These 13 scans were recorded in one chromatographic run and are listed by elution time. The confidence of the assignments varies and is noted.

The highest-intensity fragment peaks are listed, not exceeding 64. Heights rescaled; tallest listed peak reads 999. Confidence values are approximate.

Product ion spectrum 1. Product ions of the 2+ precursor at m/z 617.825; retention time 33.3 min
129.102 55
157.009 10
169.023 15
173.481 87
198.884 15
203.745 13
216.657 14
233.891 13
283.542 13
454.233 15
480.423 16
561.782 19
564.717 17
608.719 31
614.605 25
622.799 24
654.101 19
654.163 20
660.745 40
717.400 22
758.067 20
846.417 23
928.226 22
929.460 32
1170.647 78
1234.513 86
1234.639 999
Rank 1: no peptide assigned

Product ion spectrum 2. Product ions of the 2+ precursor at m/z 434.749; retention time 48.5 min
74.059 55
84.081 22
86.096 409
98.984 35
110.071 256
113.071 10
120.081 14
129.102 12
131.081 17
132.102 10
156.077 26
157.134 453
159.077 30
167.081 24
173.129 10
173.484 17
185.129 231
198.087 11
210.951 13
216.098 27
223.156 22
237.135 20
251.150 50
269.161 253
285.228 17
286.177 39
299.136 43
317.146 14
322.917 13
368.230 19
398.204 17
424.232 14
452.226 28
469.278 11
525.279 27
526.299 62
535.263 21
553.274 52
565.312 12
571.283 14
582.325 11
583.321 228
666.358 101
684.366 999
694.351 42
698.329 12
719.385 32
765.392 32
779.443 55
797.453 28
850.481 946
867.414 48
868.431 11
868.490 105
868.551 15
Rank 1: ALTGGTVHL (0.99)
Formula: C38H65N11O12; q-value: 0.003; Protein match: Neuroguidin (NGDN, Q8NEJ9)
What each peak is:
m/z 132.102: y1+
m/z 269.161: y2+
m/z 368.230: y3+
m/z 469.278: y4+
m/z 526.299: y5+
m/z 583.321: y6+
m/z 684.366: y7+
m/z 797.453: y8+
m/z 185.129: b2+
m/z 286.177: b3+
m/z 251.150: y2-H2O+
m/z 565.312: y6-H2O+
m/z 666.358: y7-H2O+
m/z 779.443: y8-H2O+
m/z 582.325: b7-H2O+
m/z 719.385: b8-H2O+
m/z 157.134: a2+
m/z 868.490: parent+
m/z 131.081: int(TG-CO)
m/z 159.077: int(TG)
m/z 198.087: int(TGG-H2O)
m/z 216.098: int(TGG)
m/z 237.135: int(VH)
m/z 317.146: int(TGGT)
m/z 74.059: immonium T
m/z 86.096: immonium L/I
m/z 110.071: immonium H

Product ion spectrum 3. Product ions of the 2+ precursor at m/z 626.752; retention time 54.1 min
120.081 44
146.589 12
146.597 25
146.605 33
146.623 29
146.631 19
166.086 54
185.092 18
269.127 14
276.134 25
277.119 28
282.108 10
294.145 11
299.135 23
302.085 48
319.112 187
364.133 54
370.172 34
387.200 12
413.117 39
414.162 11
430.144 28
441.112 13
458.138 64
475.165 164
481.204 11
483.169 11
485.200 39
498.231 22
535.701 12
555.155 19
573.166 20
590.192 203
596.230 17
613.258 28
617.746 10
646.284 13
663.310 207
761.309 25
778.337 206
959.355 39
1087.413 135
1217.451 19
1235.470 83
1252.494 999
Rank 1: no reliable match

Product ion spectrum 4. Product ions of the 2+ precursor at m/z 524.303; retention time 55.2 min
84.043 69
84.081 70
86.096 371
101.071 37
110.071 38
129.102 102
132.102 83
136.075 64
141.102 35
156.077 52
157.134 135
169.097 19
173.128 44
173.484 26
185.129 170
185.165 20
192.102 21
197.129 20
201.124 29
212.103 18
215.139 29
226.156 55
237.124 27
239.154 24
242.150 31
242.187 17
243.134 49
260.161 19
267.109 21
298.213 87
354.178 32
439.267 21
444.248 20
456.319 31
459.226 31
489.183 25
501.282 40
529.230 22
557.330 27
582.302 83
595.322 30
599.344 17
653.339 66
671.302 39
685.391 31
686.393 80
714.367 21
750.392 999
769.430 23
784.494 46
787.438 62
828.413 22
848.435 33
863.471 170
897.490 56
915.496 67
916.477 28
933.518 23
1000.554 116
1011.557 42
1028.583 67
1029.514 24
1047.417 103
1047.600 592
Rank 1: ALLPAGGALQH (0.95)
Formula: C47H78N14O13; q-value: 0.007; Protein match: Insulin receptor substrate 2 (IRS2, Q9Y4H2)
What each peak is:
m/z 156.077: y1+
m/z 582.302: y6+
m/z 653.339: y7+
m/z 750.392: y8+
m/z 863.471: y9+
m/z 185.129: b2+
m/z 298.213: b3+
m/z 267.109: y2-NH3+
m/z 157.134: a2+
m/z 1047.600: parent+
m/z 141.102: int(PA-CO)
m/z 169.097: int(PA)
m/z 242.150: int(LQ)
m/z 354.178: int(PAGGA)
m/z 84.043: immonium Q-NH3
m/z 86.096: immonium L/I
m/z 101.071: immonium Q
m/z 110.071: immonium H

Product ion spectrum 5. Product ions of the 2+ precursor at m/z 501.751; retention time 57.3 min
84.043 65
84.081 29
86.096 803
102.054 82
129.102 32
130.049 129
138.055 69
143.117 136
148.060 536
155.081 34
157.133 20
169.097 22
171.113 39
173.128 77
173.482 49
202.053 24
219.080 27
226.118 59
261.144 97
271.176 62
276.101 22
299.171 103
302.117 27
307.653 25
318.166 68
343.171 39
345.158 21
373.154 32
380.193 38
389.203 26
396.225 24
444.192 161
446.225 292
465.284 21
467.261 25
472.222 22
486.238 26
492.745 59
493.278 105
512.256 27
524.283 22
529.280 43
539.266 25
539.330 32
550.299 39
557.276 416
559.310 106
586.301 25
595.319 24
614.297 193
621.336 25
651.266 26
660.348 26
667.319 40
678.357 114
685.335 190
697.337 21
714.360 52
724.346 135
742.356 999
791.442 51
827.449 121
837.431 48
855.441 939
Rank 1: AM(ox)GPALGAGIE (0.99)
Formula: C42H71N11O15S; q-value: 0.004; Protein match: Heterogeneous nuclear ribonucleoprotein M (HNRNPM, P52272)
What each peak is:
m/z 148.060: y1+
m/z 261.144: y2+
m/z 318.166: y3+
m/z 389.203: y4+
m/z 446.225: y5+
m/z 559.310: y6+
m/z 219.080: b2+
m/z 276.101: b3+
m/z 373.154: b4+
m/z 444.192: b5+
m/z 557.276: b6+
m/z 614.297: b7+
m/z 685.335: b8+
m/z 742.356: b9+
m/z 855.441: b10+
m/z 130.049: y1-H2O+
m/z 155.081: b2-CH4SO+
m/z 380.193: b5-CH4SO+
m/z 493.278: b6-CH4SO+
m/z 539.266: b6-H2O+
m/z 550.299: b7-CH4SO+
m/z 621.336: b8-CH4SO+
m/z 667.319: b8-H2O+
m/z 678.357: b9-CH4SO+
m/z 724.346: b9-H2O+
m/z 791.442: b10-CH4SO+
m/z 837.431: b10-H2O+
m/z 345.158: a4+
m/z 529.280: a6+
m/z 586.301: a7+
m/z 714.360: a9+
m/z 827.449: a10+
m/z 492.745: parent-H2O++
m/z 143.117: int(LG-CO)
m/z 169.097: int(PA)
m/z 171.113: int(LG)
m/z 226.118: int(GPA)
m/z 299.171: int(LGAG)
m/z 302.117: int(M(ox)GP)
m/z 467.261: int(PALGAG)
m/z 86.096: immonium L/I
m/z 102.054: immonium E

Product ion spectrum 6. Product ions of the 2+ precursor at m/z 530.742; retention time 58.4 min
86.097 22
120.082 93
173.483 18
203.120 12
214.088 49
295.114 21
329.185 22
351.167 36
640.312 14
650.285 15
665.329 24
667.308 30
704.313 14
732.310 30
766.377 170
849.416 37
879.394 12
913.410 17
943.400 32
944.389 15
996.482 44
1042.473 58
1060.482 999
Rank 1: FM(ox)TSHEPPV (0.85)
Formula: C47H69N11O15S; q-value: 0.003; Protein match: ZZ-type zinc finger-containing protein 3 (ZZZ3, Q8IYH5)
What each peak is:
m/z 665.329: y6+
m/z 766.377: y7+
m/z 913.410: y8+
m/z 295.114: b2+
m/z 943.400: b8+
m/z 849.416: y8-CH4SO+
m/z 1060.482: parent+
m/z 120.082: immonium F

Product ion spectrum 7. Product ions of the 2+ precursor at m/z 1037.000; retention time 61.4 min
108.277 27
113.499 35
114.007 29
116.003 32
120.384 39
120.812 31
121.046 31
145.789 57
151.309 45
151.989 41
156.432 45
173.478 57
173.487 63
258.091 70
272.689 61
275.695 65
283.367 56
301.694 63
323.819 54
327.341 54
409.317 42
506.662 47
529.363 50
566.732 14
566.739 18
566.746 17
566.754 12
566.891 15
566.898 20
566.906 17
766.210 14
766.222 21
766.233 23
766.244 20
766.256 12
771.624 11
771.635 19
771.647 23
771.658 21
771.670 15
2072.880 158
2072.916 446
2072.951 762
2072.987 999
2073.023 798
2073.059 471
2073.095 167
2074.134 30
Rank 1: no reliable match

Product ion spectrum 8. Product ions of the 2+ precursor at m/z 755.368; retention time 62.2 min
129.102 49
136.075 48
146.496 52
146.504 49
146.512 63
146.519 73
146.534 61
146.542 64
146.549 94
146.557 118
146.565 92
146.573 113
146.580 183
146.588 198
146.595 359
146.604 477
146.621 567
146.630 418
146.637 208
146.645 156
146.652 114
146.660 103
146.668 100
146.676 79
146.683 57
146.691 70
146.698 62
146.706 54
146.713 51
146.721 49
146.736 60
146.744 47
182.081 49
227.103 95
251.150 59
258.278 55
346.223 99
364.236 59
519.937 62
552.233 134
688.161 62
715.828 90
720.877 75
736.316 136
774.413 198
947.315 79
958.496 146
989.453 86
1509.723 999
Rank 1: unknown

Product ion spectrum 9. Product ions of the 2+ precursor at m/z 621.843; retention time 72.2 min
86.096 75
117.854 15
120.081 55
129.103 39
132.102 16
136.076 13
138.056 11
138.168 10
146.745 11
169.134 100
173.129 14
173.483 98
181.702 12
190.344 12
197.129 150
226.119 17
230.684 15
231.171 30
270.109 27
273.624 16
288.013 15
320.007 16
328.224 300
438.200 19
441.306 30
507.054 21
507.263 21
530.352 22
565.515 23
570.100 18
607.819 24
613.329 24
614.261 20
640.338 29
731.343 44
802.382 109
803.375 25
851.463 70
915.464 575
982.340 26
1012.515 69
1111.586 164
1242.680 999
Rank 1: KM(ox)PDGSVALPVL (0.90)
Formula: C55H95N13O17S; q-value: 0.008; Protein match: tRNA wybutosine-synthesizing protein 2 homolog (TRMT12, Q53H54)
What each peak is:
m/z 132.102: y1+
m/z 231.171: y2+
m/z 328.224: y3+
m/z 441.306: y4+
m/z 731.343: b7+
m/z 802.382: b8+
m/z 915.464: b9+
m/z 1012.515: b10+
m/z 1111.586: b11+
m/z 614.261: b6-H2O+
m/z 851.463: b9-CH4SO+
m/z 613.329: parent-NH3++
m/z 1242.680: parent+
m/z 169.134: int(PV-CO)
m/z 197.129: int(PV)
m/z 270.109: int(PDG)
m/z 86.096: immonium L/I

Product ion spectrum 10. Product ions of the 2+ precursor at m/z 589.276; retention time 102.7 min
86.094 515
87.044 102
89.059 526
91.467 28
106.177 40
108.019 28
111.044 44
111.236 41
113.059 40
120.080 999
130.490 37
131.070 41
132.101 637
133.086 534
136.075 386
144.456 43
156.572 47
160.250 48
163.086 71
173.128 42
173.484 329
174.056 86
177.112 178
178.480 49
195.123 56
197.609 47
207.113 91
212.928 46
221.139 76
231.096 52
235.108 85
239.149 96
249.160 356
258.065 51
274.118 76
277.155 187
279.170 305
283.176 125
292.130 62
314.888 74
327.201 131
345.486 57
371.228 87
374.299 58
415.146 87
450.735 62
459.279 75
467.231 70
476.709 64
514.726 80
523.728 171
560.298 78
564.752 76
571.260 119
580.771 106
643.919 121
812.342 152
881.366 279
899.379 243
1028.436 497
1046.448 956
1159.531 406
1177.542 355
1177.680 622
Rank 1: none found

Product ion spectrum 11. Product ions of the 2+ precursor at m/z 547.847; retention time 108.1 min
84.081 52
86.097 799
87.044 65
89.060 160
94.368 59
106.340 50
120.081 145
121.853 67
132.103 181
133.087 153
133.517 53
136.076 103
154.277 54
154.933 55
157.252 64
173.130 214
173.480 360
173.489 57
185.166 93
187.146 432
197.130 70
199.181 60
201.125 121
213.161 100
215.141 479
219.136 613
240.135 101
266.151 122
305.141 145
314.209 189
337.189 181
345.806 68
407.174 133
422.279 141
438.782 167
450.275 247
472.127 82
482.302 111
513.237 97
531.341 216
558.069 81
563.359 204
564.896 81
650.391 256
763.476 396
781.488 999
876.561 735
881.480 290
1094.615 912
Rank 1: TLVPPAALISI (0.98)
Formula: C52H91N11O14; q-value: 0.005; Protein match: F-box-like/WD repeat-containing protein TBL1X (TBL1X, O60907)
What each peak is:
m/z 132.103: y1+
m/z 219.136: y2+
m/z 781.488: y8+
m/z 215.141: b2+
m/z 314.209: b3+
m/z 650.391: b7+
m/z 763.476: b8+
m/z 876.561: b9+
m/z 201.125: y2-H2O+
m/z 197.130: b2-H2O+
m/z 187.146: a2+
m/z 185.166: int(LV-CO)
m/z 213.161: int(LV)
m/z 240.135: int(PAA)
m/z 266.151: int(PPA)
m/z 337.189: int(PPAA)
m/z 450.275: int(PPAAL)
m/z 563.359: int(PPAALI)
m/z 86.097: immonium L/I

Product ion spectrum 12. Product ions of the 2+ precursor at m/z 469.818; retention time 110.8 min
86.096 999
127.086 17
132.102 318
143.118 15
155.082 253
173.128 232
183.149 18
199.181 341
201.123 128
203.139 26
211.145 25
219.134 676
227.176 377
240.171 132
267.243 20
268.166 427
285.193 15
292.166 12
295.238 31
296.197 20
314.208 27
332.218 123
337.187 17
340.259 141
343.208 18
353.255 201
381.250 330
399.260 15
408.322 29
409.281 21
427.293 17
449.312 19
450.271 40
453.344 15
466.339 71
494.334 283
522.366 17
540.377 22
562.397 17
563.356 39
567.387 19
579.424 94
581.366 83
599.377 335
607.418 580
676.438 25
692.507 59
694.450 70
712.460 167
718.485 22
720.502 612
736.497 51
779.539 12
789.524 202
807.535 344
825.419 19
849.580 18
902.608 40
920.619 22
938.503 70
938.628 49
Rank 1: LILPGIISI (0.95)
Formula: C46H83N9O11; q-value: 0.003; Protein match: Condensin complex subunit 3 (NCAPG, Q9BPX3)
What each peak is:
m/z 132.102: y1+
m/z 219.134: y2+
m/z 332.218: y3+
m/z 599.377: y6+
m/z 712.460: y7+
m/z 227.176: b2+
m/z 340.259: b3+
m/z 494.334: b5+
m/z 607.418: b6+
m/z 720.502: b7+
m/z 807.535: b8+
m/z 201.123: y2-H2O+
m/z 314.208: y3-H2O+
m/z 427.293: y4-H2O+
m/z 581.366: y6-H2O+
m/z 694.450: y7-H2O+
m/z 789.524: b8-H2O+
m/z 199.181: a2+
m/z 466.339: a5+
m/z 579.424: a6+
m/z 692.507: a7+
m/z 779.539: a8+
m/z 938.628: parent+
m/z 127.086: int(PG-CO)
m/z 155.082: int(PG)
m/z 183.149: int(LP-CO)
m/z 211.145: int(LP)
m/z 268.166: int(LPG)
m/z 381.250: int(ILPG)
m/z 86.096: immonium L/I

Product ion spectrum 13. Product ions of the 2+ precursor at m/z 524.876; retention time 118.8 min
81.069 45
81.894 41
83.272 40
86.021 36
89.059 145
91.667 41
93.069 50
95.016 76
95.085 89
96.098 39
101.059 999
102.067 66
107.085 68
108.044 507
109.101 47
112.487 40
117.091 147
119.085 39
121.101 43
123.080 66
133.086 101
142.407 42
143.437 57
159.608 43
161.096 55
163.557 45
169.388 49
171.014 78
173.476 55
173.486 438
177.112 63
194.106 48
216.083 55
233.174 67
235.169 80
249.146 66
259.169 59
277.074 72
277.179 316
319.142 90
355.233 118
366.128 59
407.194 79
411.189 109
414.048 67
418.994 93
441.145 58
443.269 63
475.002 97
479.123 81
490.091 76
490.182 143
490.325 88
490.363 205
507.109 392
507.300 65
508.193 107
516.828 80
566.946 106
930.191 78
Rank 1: no reliable match

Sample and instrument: Derived from Homo sapiens. Recorded for this sample: run type: fraction series; strain: SK-N-MC expressing HLA-A*02:01; material: cells; health: Ewing sarcoma; treatment: untreated; extract: HLA class I peptides (bb7.2 immunoprecipitation); fraction: 8. The analysis was done without digesting the sample with a protease. Mass spectrometer: Orbitrap Fusion.